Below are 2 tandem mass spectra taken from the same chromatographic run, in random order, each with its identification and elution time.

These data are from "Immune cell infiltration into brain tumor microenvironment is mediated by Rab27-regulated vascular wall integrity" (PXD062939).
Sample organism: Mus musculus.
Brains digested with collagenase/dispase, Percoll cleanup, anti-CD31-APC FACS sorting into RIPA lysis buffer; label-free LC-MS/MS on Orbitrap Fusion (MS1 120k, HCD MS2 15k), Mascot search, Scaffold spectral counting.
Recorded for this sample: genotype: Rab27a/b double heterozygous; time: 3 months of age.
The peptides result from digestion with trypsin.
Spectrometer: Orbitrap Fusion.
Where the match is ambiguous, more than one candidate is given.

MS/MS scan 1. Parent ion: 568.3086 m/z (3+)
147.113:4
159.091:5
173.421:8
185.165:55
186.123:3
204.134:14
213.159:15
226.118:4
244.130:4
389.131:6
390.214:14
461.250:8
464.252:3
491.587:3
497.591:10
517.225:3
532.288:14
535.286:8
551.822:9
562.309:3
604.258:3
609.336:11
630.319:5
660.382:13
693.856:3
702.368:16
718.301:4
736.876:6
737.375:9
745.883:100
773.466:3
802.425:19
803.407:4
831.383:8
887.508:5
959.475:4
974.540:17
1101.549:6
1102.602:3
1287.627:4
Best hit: VLSGEDKSNIKAAWGK
Certainty: near certain, 99%
Peaks accounted for: 147.11 is y(1); 159.09 is Imm-W; 185.17 is a(2); 186.12 is y(2)-H2O; 204.13 is y(2); 213.16 is b(2); 244.13 is internal DK; 389.13 is internal SGED; 390.21 is y(3); 461.25 is y(4); 497.59 is y(14)^3; 532.29 is y(5); 535.29 is y(15)^3; 551.82 is y(10)^2; 562.31 is p-H2O^3; 609.34 is y(11)^2; 660.38 is y(6); 693.86 is y(13)-NH3^2; 702.37 is y(13)^2; 736.88 is y(14)-H2O^2; 737.38 is y(14)-NH3^2; 745.88 is y(14)^2; 773.47 is y(7); 802.43 is y(15)^2; 887.51 is y(8); 974.54 is y(9)
RT (min): 25.3

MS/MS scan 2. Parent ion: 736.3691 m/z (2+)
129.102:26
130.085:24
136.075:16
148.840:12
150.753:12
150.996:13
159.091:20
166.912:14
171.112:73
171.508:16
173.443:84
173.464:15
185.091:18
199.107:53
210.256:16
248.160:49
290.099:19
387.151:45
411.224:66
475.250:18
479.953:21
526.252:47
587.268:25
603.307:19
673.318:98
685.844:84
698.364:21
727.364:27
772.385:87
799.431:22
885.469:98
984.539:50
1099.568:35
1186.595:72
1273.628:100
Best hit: TPSSDVLVFDYTK
Certainty: near certain, 99%
Peaks accounted for: 129.10 is y(1)-H2O; 130.09 is y(1)-NH3; 136.08 is Imm-Y; 171.11 is a(2); 185.09 is internal PS; 199.11 is b(2); 248.16 is y(2); 290.10 is internal SSD; 387.15 is internal PSSD; 411.22 is y(3); 526.25 is y(4); 587.27 is b(6); 673.32 is y(5); 685.84 is y(12)^2; 727.36 is p-H2O^2; 772.39 is y(6); 885.47 is y(7); 984.54 is y(8); 1099.57 is y(9); 1186.60 is y(10); 1273.63 is y(11)
RT (min): 74.5